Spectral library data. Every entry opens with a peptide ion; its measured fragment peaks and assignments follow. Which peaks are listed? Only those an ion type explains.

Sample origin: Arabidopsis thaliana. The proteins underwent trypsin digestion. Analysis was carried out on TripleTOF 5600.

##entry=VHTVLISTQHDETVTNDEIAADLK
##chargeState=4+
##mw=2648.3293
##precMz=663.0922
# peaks
110.07: 171 [Imm-H] | 216.10: 49 [int. TN] | 237.13: 359 [b2] | 253.09: 73 [int. HD] | 258.11: 195 [int. AAD]
260.20: 293 [y2] | 320.18: 134 [b3-H2O] | 338.18: 134 [b3] | 375.22: 153 [y3] | 419.24: 125 [b4-H2O]
517.30: 999 [y5] | 550.33: 122 [b5] | 630.39: 750 [y6] | 645.42: 75 [b6-H2O] | 759.43: 400 [y7]
780.91: 144 [b14(2+)] | 874.45: 159 [y8] | 937.45: 61 [b17-NH3(2+)] | 961.55: 85 [b9-H2O] | 988.49: 207 [y9]
1001.97: 77 [b18-NH3(2+)] | 1443.71: 103 [b13-H2O] | 1461.74: 184 [b13] | 1542.79: 97 [b14-H2O] | 1643.84: 125 [b15-H2O]
1661.86: 85 [b15] | 1890.91: 74 [b17] | 2019.94: 245 [b18]
Assignment confidence: confident